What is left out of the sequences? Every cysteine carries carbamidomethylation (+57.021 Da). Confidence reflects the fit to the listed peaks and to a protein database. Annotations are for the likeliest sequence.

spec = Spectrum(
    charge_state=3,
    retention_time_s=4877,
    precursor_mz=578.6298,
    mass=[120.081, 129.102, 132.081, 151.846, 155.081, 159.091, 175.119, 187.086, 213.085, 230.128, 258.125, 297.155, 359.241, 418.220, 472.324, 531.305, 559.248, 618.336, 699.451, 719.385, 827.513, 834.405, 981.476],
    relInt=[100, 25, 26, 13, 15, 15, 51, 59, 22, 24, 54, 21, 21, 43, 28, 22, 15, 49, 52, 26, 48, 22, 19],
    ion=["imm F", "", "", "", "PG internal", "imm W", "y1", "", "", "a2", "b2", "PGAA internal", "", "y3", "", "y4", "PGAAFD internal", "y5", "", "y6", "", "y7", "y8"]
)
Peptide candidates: {"AWAKPGAAFDTSIGWR": "confident, 99%"}
Modifications: none; Chemical formula: C81H116N22O21; Theoretical neutral mass: 1732.8685 Da; Precursor error: -0.6 ppm; Intensity explained: 62%; Bond coverage: 8 of 15; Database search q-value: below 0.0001; Order not fixed by the main ion series: A1-W2, A3-A8, G14-W15

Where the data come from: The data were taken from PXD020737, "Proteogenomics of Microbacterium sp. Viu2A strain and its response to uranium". Organism(s): Microbacterium sp. Sample details: strain: Viu2A. Enzyme used for proteolysis: trypsin. The data come from Q Exactive HF.